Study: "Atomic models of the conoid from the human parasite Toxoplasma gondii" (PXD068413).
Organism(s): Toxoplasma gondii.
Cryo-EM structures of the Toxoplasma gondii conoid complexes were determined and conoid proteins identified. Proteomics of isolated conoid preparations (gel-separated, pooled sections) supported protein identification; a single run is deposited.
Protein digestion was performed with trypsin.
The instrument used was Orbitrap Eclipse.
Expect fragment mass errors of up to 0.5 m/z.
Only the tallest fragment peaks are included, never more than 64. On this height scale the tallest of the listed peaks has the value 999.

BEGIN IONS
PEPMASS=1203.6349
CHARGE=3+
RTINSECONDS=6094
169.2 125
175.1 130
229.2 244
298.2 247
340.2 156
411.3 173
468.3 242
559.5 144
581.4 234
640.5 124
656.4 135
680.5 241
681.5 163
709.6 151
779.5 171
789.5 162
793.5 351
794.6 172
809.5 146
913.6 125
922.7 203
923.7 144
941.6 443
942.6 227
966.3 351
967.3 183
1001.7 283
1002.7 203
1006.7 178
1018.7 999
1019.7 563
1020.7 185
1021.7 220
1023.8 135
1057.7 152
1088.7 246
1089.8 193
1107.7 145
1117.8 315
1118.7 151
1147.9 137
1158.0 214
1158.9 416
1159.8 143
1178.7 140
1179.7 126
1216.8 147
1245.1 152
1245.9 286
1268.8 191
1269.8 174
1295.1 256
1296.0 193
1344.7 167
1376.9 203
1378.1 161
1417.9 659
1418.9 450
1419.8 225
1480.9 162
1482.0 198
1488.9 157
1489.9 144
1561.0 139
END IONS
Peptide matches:
* VELPLEQLVVSSPESAPSGEALC(cam)VVPQPHSILAR [99%]
PTMs: carbamidomethylation on C23 | Theoretical neutral mass: 3607.8920 Da | Error: -2.5 ppm | Bonds covered: 16 of 33 | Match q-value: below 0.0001 | From protein: Serine/threonine protein phosphatase, related protein (TGME49_234220, S8F046) | Observed mass: 3607.883 Da | Residues whose order the peaks leave open: V1-E2, L3-P4, L5-Q7, S11-A16, P17-E20, P26-Q27, P28-H29, S30-A33
Fragment assignments:
- y(1), 175.1
- b(2), 229.2
- a(4), 411.3
- y(5), 559.5
- y(7), 793.5
- y(7) isotope, 794.6
- b(7), 809.5
- b(8), 922.7
- b(8) isotope, 923.7
- y(18)^2, 966.3
- y(19)^2 or y(9)-NH3, 1001.7
- y(9), 1018.7
- y(9) isotope, 1019.7
- b(9), 1021.7
- y(30)^3, 1057.7
- y(10), 1117.8
- y(10) isotope, 1118.7
- y(11), 1216.8
- y(24)^2, 1245.1
- y(25)^2, 1295.1
- b(26)^2 or y(26)^2, 1344.7
- y(12), 1376.9
- y(12) isotope, 1378.1
- y(13), 1489.9
- y(14), 1561.0